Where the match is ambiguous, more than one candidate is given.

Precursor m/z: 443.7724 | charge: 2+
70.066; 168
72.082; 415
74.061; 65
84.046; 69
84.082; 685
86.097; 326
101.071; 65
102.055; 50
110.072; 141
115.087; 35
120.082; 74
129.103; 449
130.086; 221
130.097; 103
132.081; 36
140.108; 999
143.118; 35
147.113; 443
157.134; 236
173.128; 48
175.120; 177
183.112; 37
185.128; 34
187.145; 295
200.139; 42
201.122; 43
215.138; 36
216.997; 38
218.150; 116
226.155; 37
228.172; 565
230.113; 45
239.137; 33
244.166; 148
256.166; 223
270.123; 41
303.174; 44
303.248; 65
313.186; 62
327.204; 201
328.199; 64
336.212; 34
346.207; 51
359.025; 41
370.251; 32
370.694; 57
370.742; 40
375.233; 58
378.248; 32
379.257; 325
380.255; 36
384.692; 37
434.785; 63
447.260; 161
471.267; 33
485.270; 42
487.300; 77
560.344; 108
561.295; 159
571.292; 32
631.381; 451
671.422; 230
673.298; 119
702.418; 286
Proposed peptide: K[Propionyl]AALTQAK
Confidence: 0.85
Alternatives: [Propionyl]-KAALTQAK [0.05]
Same sequence; the site is what is uncertain.
PTMs: propionylation on K1
Theoretical neutral mass: 885.5284 Da
Error: +2.1 ppm
Matched intensity: 52%
Species: Homo sapiens
Stretches of unproven order: none
Ions assigned (best match): imm T 74.06, imm Q-NH3 84.05, imm K-NH3 84.08, imm L/I 86.10, imm Q 101.07, y1-H2O+ 129.10, y1-NH3+ 130.09, y1+ 147.11, a1+ 157.13, y2-H2O+ 200.14, y2-NH3+ 201.12, y2+ 218.15, a2+ 228.17, b2-NH3+ 239.14, b2+ 256.17, b3+ 327.20, y3-H2O+ 328.20, y3+ 346.21, y4+ 447.26, y5+ 560.34, y6+ 631.38, y7+ 702.42

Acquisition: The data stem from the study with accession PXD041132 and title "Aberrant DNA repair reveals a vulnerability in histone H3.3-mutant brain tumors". The sample comes from Homo sapiens. Sample details: strain: U2OS; material: cells (histone gel bands from total extract). Proteolysis: trypsin. Spectra from Q Exactive HF, fragmentation method HCD.